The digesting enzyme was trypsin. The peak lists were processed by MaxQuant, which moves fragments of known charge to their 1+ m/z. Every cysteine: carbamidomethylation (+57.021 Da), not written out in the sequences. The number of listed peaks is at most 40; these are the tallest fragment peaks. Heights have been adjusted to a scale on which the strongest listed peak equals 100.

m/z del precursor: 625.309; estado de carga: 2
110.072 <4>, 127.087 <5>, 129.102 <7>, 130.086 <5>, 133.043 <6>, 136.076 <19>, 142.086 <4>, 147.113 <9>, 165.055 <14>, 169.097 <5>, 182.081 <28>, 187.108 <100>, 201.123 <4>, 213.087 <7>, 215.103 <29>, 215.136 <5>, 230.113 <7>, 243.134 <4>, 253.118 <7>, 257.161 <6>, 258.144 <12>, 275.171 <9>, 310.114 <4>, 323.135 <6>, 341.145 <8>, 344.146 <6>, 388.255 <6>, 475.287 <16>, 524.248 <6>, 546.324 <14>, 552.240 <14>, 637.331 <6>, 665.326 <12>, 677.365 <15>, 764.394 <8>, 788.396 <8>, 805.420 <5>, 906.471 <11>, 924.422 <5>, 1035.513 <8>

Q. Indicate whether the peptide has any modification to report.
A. No, there is none to report.

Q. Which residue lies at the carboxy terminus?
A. K, lysine.

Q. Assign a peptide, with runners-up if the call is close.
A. DVETQMASLQK, probability 0.99

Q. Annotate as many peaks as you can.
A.
ion	m/z
y1-H2O	129.102
y1-NH3	130.086
y1	147.113
a2	187.108
internal SL	201.123
b2	215.103
internal TQ	230.113
y2-H2O	257.161
y2-NH3	258.144
y2	275.171
b3	344.146
y3	388.255
y4	475.287
y5	546.324
y6	677.365
y7-NH3	788.396
y7	805.420
y8	906.471
y9	1035.513

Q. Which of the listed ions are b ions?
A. b2 and b3.